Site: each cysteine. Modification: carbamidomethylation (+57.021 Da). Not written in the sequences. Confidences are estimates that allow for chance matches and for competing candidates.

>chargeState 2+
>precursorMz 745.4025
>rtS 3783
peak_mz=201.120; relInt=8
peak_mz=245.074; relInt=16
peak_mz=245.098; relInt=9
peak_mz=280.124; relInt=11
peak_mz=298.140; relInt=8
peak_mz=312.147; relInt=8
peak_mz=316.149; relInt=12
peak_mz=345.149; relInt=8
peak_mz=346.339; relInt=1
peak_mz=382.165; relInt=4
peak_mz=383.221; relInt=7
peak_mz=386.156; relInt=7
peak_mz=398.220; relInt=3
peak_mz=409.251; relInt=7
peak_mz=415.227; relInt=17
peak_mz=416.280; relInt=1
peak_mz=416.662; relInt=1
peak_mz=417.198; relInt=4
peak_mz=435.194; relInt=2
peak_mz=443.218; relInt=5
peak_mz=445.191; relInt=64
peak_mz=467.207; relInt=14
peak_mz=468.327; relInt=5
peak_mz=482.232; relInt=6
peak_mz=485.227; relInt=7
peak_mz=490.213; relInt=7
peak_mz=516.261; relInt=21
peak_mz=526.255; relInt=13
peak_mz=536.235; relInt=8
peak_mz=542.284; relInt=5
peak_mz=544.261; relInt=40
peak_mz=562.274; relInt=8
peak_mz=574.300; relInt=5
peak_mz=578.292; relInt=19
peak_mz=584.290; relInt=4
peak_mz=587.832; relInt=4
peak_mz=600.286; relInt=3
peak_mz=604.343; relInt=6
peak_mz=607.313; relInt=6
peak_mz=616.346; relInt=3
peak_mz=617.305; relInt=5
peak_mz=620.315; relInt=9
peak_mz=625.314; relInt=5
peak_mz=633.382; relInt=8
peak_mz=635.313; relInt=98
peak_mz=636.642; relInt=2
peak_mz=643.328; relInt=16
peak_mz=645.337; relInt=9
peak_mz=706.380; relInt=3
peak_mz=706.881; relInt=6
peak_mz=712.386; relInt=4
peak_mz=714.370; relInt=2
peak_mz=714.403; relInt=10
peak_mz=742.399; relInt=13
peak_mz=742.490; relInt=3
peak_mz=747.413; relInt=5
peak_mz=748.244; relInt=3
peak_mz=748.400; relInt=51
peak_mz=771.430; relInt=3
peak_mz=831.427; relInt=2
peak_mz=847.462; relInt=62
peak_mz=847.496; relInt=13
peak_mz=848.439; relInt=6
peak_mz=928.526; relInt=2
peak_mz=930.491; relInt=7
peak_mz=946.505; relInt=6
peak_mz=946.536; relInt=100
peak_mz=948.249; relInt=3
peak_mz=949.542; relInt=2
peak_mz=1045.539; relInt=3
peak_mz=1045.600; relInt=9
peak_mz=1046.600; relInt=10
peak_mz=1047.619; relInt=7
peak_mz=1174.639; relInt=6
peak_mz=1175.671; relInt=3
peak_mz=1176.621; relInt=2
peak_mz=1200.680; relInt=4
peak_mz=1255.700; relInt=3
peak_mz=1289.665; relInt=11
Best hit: SLDEVVVIGYGT(-h2o)QK
ID confidence: probable
Alternatives: none
Mods: dehydration on T12 | Molecular formula: C67H108N16O22 | Calculated monoisotopic mass: 1488.7824 Da | Bonds covered: 9 of 13 | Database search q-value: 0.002 | Protein match: TonB-linked outer membrane protein, SusC/RagA family (SAMN05444388_105177, A0A1M5NZ50) | Residues whose order the peaks leave open: S1-L2, G11-K14
Fragment matches: b2 (201.12), internal DE (245.07), b3-H2O (298.14), b3 (316.15), y4 (415.23), a4 (417.20), b4 (445.19), a5 (516.26), b5-H2O (526.26), b5 (544.26), y5 (578.29), y11 2+ (587.83), y6-H2O (617.31), b6-H2O (625.31), y6 (635.31), b6 (643.33), y12 2+ (645.34), a7 (714.40), b7 (742.40), y7 (748.40), y8 (847.46), y9-H2O (928.53), y9 (946.54), y10 (1045.60), y10 M+1 (1046.60), y11 (1174.64), y12 (1289.67)

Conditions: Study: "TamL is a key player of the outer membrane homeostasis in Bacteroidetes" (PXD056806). Taxonomy: Flavobacterium johnsoniae. Sample conditions: medium: CYE medium. The protein sample was treated with trypsin for digestion. For these measurements the instrument was timsTOF Pro.